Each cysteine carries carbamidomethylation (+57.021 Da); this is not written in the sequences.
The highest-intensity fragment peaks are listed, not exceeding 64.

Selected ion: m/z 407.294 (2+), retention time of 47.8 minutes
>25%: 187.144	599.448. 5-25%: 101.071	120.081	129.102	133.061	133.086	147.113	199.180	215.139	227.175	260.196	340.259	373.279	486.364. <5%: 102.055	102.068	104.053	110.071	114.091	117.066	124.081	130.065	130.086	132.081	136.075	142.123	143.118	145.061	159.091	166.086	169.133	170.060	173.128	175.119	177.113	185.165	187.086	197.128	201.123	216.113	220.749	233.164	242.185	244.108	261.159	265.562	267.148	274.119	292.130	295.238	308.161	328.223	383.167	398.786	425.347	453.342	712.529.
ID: TILLLLK
Reliability: 0.45
Alternatives: TLLLLIK (0.45)
Leucine and isoleucine cannot be told apart here.
Measured neutral mass: 812.573 Da
Assigned peaks (top candidate): 129.102: y1-H2O | 130.086: y1-NH3 | 147.113: y1 | 187.144: a2 | 197.128: b2-H2O | 199.180: internal IL-CO | 215.139: b2 | 227.175: internal IL | 242.185: y2-H2O | 260.196: y2 | 328.223: b3 | 340.259: internal ILL | 373.279: y3 | 453.342: internal ILLL | 486.364: y4 | 599.448: y5 | 712.529: y6

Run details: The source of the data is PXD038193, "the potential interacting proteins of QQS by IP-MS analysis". The sample under study is from Arabidopsis thaliana. Conditions of this sample: material: anthers; time: flower stage 12-15; genotype: QQS overexpression (35S:QQS-Flag); extract: anti-FLAG immunoprecipitation. Proteins were cut into peptides with trypsin. Instrument = LTQ; fragmentation = HCD.